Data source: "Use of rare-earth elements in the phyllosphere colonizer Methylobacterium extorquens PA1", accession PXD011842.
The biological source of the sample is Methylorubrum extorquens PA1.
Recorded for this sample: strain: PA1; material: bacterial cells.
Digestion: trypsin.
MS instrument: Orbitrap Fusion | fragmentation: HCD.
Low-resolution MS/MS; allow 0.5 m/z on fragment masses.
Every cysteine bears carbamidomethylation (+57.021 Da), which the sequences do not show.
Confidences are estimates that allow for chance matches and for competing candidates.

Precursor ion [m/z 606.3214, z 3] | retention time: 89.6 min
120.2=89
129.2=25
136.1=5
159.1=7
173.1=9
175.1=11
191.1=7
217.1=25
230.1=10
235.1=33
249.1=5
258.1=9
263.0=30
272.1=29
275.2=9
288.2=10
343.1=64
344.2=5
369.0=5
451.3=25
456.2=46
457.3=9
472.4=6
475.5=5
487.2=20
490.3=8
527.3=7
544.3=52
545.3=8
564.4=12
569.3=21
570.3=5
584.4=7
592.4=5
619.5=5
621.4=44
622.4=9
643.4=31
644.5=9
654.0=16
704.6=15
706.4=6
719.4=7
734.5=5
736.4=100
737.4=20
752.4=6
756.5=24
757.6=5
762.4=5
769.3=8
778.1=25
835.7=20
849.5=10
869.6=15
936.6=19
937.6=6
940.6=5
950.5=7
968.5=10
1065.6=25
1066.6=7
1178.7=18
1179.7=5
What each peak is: 736.4 [y6] | 120.2 [imm F] | 621.4 [y5] | 235.1 [a2] | 263.0 [b2] | 451.3 [y3] | 778.1 [y13++] | 1065.6 [y9] | 756.5 [b13-H2O++] | 835.7 [y14++] | 737.4 [y6 M+1] | 936.6 [y8] | 1178.7 [y10] | 654.0 [y11++] | 704.6 [y12++] | 564.4 [y4] | 175.1 [y1] | 968.5 [b8] | 849.5 [y7] | 288.2 [y2] | 622.4 [y5 M+1] | 1066.6 [y9 M+1] | 950.5 [b8-H2O] | 719.4 [y6-NH3] | 752.4 [b6] | 937.6 [y8 M+1] | 734.5 [b6-H2O] | 1179.7 [y10 M+1] | 136.1 [imm Y]
Proposed peptides:
1. FDFTKLESLN(+0.98)GLYIR (confident)
PTMs: deamidation on N10
Molecular formula: C85H129N19O25
Explained intensity: 55%
Backbone bonds with an ion: 14 of 14
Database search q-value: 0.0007
Species: Methylorubrum extorquens